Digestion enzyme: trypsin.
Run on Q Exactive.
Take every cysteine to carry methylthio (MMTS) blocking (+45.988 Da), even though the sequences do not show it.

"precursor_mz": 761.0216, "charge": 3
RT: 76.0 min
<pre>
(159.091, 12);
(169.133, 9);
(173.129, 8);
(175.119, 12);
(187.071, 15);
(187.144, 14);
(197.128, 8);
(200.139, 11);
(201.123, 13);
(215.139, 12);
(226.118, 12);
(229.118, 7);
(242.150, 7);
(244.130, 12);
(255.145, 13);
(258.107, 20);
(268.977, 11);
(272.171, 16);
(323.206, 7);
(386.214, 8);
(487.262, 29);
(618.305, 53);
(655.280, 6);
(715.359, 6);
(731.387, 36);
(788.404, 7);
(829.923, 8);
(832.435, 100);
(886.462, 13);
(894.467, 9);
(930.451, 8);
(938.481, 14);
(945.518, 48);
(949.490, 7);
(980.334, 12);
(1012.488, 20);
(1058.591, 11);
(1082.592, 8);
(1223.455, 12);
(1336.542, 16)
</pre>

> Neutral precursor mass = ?
With 1.00728 as the proton mass, (m/z − 1.00728) × 3 = 2280.043 Da.

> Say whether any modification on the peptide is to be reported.
None to report.

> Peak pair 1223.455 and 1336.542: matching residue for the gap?
The observed gap, 113.087, agrees with the residue mass of leucine or isoleucine (L/I), 113.084.

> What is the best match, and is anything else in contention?
1. AGECSEEEVDKIITIMTNPR | 0.99

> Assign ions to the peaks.
175.12 = y1, 187.07 = int GE, 187.14 = int IT-CO, 197.13 = int IT-H2O, 201.12 = int EV-CO, 215.14 = int IT, 229.12 = int EV, 244.13 = int DK, 255.15 = y2-NH3, 258.11 = b3, 272.17 = y2, 386.21 = y3, 487.26 = y4, 618.31 = y5, 731.39 = y6, 832.44 = y7, 894.47 = y15++, 945.52 = y8, 980.33 = b9, 1012.49 = y17++, 1058.59 = y9, 1223.46 = b11, 1336.54 = b12

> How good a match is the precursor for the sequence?
The mass error is -0.3 ppm, as the calculated m/z is 761.0218.

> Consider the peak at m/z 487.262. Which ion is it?
That peak, m/z 487.262, is y4: the last 4 residues (TNPR), charge 1+.

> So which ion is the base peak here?
Ion y7 is the peak at m/z 832.435: the last 7 residues (TIMTNPR), charge 1+.